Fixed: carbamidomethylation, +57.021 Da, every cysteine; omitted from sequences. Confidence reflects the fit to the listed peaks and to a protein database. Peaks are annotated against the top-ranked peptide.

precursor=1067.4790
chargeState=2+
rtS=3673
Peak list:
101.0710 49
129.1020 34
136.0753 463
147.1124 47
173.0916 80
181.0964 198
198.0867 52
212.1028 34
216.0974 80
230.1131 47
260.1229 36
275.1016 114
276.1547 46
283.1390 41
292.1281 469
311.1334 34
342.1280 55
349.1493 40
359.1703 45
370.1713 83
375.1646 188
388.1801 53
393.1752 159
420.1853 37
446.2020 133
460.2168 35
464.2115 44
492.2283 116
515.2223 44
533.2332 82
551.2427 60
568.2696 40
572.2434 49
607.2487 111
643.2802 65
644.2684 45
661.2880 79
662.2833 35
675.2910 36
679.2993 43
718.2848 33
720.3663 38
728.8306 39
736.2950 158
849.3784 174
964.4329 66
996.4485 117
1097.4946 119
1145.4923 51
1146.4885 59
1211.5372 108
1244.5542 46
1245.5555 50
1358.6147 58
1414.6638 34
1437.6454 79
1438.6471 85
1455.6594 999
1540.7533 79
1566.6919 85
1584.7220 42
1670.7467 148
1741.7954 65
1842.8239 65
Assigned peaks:
Imm-Q: 101.0710
y1-18: 129.1020
Imm-Y: 136.0753
y1: 147.1124
TA internal: 173.0916
SQ-18 internal: 198.0867
QT-18 internal: 212.1028
SQ internal: 216.0974
QT internal: 230.1131
TAS internal: 260.1229
b2-17: 275.1016
y2: 276.1547
b2: 292.1281
PFN internal: 359.1703
b3-18: 375.1646
QTAS internal: 388.1801
b3: 393.1752
b4-18: 446.2020
SQPF internal: 460.2168
b4: 464.2115
y4: 492.2283
b5-18: 533.2332
b5: 551.2427
y5: 607.2487
b6-18: 661.2880
b6: 679.2993
y6-18: 718.2848
PFNTFL internal: 720.3663
y6: 736.2950
y7: 849.3784
y8: 996.4485
y9: 1097.4946
y10: 1211.5372
y11: 1358.6147
y12-18: 1437.6454
y12-18 13C: 1438.6471
y12: 1455.6594
y13-17: 1566.6919
y14: 1670.7467
y15: 1741.7954
y16: 1842.8239
Ranked matches:
- YQTASQPFNTFLEDSEEK (90%)
Formula: C94H136N22O35; Calculated mass: 2132.9538 Da; Explained intensity: 80%; Bond coverage: 15 of 17; Protein: Nesprin-1-like (LOC116308019, A0A6P8J3K3)

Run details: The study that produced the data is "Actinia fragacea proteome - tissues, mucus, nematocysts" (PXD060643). The sample material stems from Actinia fragacea. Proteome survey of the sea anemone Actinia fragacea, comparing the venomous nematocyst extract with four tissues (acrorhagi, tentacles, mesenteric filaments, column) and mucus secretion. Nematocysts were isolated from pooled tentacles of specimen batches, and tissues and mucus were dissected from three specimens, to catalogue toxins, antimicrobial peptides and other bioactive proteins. Recorded for this sample: material: nematocysts; extract: SDT buffer protein extract, trypsin digest. Cleaved with trypsin. Acquisition was done on Q Exactive HF.